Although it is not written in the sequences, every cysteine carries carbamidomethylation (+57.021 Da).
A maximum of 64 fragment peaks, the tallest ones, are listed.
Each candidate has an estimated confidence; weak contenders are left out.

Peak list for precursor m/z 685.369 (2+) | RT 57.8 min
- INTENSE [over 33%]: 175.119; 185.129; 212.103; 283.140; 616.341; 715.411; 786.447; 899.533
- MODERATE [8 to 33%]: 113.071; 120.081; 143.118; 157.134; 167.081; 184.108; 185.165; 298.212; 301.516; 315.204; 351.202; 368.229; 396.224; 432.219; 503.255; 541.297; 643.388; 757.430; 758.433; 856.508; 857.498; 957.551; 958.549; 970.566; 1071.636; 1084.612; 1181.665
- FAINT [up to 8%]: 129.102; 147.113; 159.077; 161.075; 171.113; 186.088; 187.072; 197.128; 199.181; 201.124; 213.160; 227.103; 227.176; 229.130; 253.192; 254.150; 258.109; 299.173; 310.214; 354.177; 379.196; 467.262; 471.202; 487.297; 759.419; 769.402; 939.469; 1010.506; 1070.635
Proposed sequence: GMPNAIAVLAAADR
Probability: 99%
Competing matches: n/a
PTMs: none | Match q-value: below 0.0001 | Source protein: Fructose-1,6-bisphosphatase (glpX, A0ABY6IAY5) | Position in protein: 112-125 | Species: Streptomyces peucetius | Measured neutral mass: 1368.723 Da | Order not fixed by the main ion series: G1-M2, A11-D13
Annotated peaks: a2 (161.08); y1 (175.12); int. AAD (258.11); int. PNA (283.14); int. NAI (299.17); int. PNAI (396.22); y4 (432.22); int. PNAIA (467.26); b5 (471.20); y5 (503.26); y6 (616.34); y7 (715.41); y8 (786.45); y9 (899.53); y10 (970.57); y11 (1084.61); y12 (1181.67)
Likely interfering peptide: ALLLTVNGVAAGLR (2+, m/z 684.42): b2 (185.13); b3 (298.21); y5 (487.30); y7 (643.39); y8 (757.43); y10 (957.55); y11 (1070.64)

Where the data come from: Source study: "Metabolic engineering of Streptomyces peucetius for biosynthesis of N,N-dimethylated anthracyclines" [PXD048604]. Sample species: Streptomyces peucetius subsp. caesius. Proteins were cut into peptides with trypsin. MS instrument: Q Exactive HF | fragmentation: HCD.